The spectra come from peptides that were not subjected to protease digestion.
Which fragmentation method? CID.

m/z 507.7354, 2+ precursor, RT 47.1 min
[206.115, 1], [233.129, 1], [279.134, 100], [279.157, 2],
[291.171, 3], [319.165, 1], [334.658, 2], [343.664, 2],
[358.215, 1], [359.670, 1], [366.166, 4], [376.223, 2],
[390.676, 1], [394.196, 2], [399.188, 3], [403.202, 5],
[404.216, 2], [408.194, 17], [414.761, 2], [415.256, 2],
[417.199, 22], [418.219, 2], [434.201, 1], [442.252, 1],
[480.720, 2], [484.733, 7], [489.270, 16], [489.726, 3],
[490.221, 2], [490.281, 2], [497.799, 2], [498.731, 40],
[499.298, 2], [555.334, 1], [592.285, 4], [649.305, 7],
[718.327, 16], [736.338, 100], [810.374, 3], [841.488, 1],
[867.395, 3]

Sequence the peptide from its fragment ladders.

Converting the precursor at m/z 507.7354 (2+) to neutral mass gives 1013.456 Da.

y ions in order from the C-terminus, measured from water plus a proton (19.018):
y2 279.134: +260.116 = tentatively L/I + M(+15.99), or P + Y, order unknown
y3 366.166: +87.032 = S
y ion 810.374: +444.208 = an unread stretch
y ion 867.395: +57.021 = G
Whole peptide (MH+) minus the last y ion: 147.07 = F

From the N-terminus, the b series, with one proton (1.007) as its origin:
b ion 418.219: +417.212 = an unread stretch
b ion 592.285: +174.066 = tentatively A + C, or S + S, order unknown
b ion 649.305: +57.020 = G
b ion 736.338: +87.033 = S
Beyond the last b ion, up to the whole peptide (MH+, less water): 260.11 = tentatively L/I + M(+15.99), or P + Y, order unknown

Between the cleavages of b 418.219 and y 810.374, by the precursor mass: 213.12 = tentatively G + R, or N + V, order unknown

What the steps support is FG[gap 213.12][gap 174.066]GS[gap 260.116]; they leave the rest open.

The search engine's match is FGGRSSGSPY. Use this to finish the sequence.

GR accounts for the 213.12 gap (calc. 213.123).
SS accounts for the 174.066 gap (calc. 174.064).
PY accounts for the 260.116 gap (calc. 260.116).
Total: 1013.457 Da calculated, 1013.456 Da from the precursor.

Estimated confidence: 99%
Assigned peaks: y2 (279.134), b8-H2O²⁺ (359.670), y3 (366.166), b9-H2O²⁺ (408.194), b9²⁺ (417.199), b4 (418.219), y9²⁺ (434.201), p-H2O²⁺ (498.731), b6 (592.285), b7 (649.305), b8-H2O (718.327), b8 (736.338), y8 (810.374), y9 (867.395)